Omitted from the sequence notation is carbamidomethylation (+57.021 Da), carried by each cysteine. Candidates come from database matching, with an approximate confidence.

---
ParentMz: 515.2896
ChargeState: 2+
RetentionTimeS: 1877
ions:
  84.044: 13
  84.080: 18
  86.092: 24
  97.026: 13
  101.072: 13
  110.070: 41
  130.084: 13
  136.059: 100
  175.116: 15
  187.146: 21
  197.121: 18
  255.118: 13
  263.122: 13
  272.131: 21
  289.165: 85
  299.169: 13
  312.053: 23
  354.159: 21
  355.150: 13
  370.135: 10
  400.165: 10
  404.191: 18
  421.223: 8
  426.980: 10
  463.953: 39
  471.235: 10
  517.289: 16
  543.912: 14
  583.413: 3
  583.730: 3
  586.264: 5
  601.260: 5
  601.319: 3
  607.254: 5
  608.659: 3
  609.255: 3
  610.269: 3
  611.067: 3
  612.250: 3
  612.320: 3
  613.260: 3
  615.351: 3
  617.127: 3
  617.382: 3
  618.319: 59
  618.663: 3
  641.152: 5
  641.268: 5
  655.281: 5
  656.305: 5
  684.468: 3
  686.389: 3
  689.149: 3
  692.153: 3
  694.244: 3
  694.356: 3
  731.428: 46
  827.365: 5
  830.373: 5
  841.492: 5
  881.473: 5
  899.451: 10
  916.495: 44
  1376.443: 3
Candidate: IGQLTLDNR
Certainty: 99%
Mods: none; Formula: C43H76N14O15; Error: +3.1 ppm; Explained intensity: 41%; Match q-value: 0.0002; Order not shown by the fragments: G2-Q3
Marked peaks: 84.04 = imm Q-NH3 | 101.07 = imm Q | 175.12 = y1 | 272.13 = y2-NH3 | 289.17 = y2 | 299.17 = b3 | 404.19 = y3 | 421.22 = y7-H2O(2+) | 517.29 = y4 | 601.32 = y5-NH3 | 618.32 = y5 | 731.43 = y6 | 841.49 = y7-H2O | 899.45 = y8-NH3 | 916.50 = y8

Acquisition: Digest: trypsin.